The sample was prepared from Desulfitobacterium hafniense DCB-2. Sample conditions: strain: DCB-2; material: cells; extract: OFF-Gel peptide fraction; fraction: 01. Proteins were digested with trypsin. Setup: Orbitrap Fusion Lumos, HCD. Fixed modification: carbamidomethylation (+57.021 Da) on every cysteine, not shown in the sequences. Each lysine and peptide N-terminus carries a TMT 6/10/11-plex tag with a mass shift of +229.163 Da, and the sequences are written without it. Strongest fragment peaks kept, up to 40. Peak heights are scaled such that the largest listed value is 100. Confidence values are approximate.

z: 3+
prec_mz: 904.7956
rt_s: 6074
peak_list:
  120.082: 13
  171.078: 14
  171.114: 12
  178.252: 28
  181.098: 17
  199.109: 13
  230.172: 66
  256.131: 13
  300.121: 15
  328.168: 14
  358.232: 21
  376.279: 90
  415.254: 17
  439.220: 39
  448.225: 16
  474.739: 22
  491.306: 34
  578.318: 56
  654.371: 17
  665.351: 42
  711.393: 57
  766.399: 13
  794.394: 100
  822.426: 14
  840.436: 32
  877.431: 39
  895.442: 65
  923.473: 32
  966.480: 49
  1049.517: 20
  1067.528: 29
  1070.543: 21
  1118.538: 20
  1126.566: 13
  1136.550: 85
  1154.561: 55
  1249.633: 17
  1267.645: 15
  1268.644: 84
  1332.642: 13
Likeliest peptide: QGYSETATSILP(ox)TFMEGYDK
Estimated probability: 0.50
Other possibilities: QGYSETATSILPTFM(ox)EGYDK [0.45]
Protein: 4-phytase (Dhaf_0453, B8G1Z7) | Position in protein: 324-343 | Measured neutral mass: 2711.365 Da
What each peak is for the leading candidate: imm. F at 120.082 | whole tag at 230.172 | b1+ at 358.232 | y1+ at 376.279 | b2+ at 415.254 | y2+ at 491.306 | b3+ at 578.318 | y3+ at 654.371 | b4+ at 665.351 | y4+ at 711.393 | a5+ at 766.399 | b5+ at 794.394 | y5-H2O+ at 822.426 | y5+ at 840.436 | b6-H2O+ at 877.431 | b6+ at 895.442 | b7+ at 966.480 | b8-H2O+ at 1049.517 | b8+ at 1067.528 | y7+ at 1118.538 | a9+ at 1126.566 | b9-H2O+ at 1136.550 | b9+ at 1154.561 | b10-H2O+ at 1249.633 | b10+ at 1267.645 | y9+ at 1332.642